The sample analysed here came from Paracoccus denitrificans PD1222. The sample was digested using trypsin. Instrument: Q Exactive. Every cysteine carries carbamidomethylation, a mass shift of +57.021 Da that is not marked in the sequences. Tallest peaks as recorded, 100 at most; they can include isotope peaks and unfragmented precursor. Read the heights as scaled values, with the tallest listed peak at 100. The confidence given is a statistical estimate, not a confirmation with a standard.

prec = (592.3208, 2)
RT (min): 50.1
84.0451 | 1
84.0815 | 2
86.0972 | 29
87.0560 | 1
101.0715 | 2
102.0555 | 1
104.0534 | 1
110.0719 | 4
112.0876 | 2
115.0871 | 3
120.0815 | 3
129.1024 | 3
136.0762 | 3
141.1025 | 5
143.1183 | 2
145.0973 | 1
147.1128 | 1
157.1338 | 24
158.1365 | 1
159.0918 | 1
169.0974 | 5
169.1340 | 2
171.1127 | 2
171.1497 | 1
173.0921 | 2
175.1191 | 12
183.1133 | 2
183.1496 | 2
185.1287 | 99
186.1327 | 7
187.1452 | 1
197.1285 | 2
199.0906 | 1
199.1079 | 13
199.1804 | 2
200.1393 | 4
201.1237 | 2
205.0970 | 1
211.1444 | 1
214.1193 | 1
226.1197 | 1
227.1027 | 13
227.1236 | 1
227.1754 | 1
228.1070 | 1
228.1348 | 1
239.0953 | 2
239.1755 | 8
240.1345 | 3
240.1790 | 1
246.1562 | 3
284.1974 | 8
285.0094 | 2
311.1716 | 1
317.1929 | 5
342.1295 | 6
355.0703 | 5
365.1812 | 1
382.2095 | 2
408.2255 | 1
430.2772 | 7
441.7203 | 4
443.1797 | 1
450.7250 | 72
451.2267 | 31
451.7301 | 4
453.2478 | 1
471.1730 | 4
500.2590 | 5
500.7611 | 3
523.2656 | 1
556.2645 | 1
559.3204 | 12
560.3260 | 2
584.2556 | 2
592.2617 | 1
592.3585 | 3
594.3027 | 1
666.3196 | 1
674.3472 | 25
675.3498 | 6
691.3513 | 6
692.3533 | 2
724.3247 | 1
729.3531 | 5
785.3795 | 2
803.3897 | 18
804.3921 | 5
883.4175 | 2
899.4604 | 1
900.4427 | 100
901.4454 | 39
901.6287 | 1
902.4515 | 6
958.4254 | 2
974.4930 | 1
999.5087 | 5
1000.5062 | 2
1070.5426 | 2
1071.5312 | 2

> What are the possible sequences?
LAVPEDELAAR
How sure: 0.99

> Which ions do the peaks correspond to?
175.12 → y1
246.16 → y2
317.19 → y3
430.28 → y4
559.32 → y5
674.35 → y6
803.39 → y7
900.44 → y8
450.73 → y8++
999.51 → y9
500.26 → y9++
1070.54 → y10
185.13 → b2
284.20 → b3
785.38 → y7-H2O
883.42 → y8-NH3
441.72 → y8-H2O++
157.13 → a2
143.12 → int(AV-CO)
169.13 → int(VP-CO)
171.11 → int(AV)
197.13 → int(VP)
199.11 → int(PE-CO)
227.10 → int(PE)
342.13 → int(PED)
471.17 → int(PEDE)
584.26 → int(PEDEL)
84.05 → Imm-E-H2O
86.10 → Imm-L/I
102.06 → Imm-E
112.09 → Imm-R-NH3
158.14 → a2 iso1
186.13 → b2 iso1
228.11 → int(PE) iso1
451.23 → y8++ iso1
451.73 → y8++ iso2
500.76 → y9++ iso1
560.33 → y5 iso1
675.35 → y6 iso1
804.39 → y7 iso1
901.45 → y8 iso1
902.45 → y8 iso2
1000.51 → y9 iso1

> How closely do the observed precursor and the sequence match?
By calculation the m/z is 592.3195, which means an error of +2.2 ppm.

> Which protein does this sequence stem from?
Dihydroxy-acid dehydratase (ilvD, A1B673), residues 559 to 569.

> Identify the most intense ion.
m/z 900.4427 = y8; the last 8 residues (PEDELAAR), charge 1+.